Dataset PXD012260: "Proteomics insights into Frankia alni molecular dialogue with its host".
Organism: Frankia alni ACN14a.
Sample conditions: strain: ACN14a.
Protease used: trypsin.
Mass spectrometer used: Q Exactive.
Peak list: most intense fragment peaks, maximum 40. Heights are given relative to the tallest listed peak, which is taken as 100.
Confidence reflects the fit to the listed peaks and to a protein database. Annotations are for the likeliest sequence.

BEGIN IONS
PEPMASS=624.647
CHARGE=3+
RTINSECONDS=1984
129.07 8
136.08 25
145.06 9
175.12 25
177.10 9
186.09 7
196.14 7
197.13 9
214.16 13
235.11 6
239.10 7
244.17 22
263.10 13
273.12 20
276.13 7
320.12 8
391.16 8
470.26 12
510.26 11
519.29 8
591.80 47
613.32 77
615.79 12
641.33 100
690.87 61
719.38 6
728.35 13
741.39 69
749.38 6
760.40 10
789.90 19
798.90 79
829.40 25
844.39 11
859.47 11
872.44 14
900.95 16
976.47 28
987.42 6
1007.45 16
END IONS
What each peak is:
  129.07 b2
  136.08 immonium Y
  175.12 y1
  235.11 internal FD-CO
  263.10 internal FD
  276.13 b3
  320.12 internal GFD
  391.16 b4
  510.26 y9 2+
  519.29 y5
  591.80 y10 2+
  641.33 y11 2+
  690.87 y12 2+
  741.39 y13 2+
  749.38 y7
  789.90 y14-H2O 2+
  798.90 y14 2+
  872.44 y15 2+
  900.95 y16 2+
Possible sequences:
#1 AGFDTVVYNRTETTAAR (99%)
Modified residues: none | Calculated monoisotopic mass: 1870.9173 Da | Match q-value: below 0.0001 | From protein: 3-hydroxyisobutyrate dehydrogenase (mmsB, Q0RCX7) | Location: 22-38 | Protein's organism: Frankia alni | Precursor neutral mass: 1870.919 Da | Residues whose order the peaks leave open: N9-R10, T11-E12, T13-A16